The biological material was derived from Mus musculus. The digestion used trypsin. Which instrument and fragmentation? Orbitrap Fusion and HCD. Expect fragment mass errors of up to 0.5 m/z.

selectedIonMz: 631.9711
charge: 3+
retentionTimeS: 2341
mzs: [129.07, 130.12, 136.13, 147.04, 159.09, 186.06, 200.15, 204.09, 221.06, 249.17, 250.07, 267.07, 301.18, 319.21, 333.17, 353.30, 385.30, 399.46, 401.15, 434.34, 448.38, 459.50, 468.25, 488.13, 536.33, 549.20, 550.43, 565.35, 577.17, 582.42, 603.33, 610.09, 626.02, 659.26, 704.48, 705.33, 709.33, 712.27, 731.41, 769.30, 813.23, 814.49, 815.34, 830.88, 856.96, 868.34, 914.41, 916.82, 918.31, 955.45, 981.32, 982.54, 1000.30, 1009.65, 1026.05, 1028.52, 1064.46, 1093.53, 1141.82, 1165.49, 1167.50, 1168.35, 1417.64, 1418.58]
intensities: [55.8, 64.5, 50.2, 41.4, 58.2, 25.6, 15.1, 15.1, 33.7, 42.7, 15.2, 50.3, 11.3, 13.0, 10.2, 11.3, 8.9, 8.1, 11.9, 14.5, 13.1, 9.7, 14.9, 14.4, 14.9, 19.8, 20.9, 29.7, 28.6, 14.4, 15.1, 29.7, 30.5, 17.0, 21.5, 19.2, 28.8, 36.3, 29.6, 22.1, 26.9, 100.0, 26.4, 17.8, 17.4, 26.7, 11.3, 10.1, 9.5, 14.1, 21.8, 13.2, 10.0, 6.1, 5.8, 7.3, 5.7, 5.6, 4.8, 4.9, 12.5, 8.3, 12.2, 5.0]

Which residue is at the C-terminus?
Lysine [K].

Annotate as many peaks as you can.
y(1) +K at 147.04 | y(3) +GE at 333.17 | y(5) +ED at 577.17 | y(6) +K at 705.33 | y(6) 2+ at 353.30 | y(7) +Y at 868.34 | y(8) +L at 981.32 | y(9) +W at 1167.50 | y(11) +SY at 1417.64 | y(13) 2+ +PL at 814.49 | b(2) +EH at 267.07 | b(10) 2+ at 659.26 | y(1)-H2O at 129.07 | y(11) 2+ or b(6)-H2O at 709.33 | prec-H2O 3+ at 626.02 | immonium Y at 136.13 | immonium W at 159.09 | y(9) 13C at 1168.35 | y(11) 13C at 1418.58

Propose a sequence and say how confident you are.
EHPLSYWLYKEDGEK
Confidence: 0.99

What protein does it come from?
Cytoplasmic dynein 2 intermediate chain 1 (Dync2i1, Q8C761), residues 202 to 216.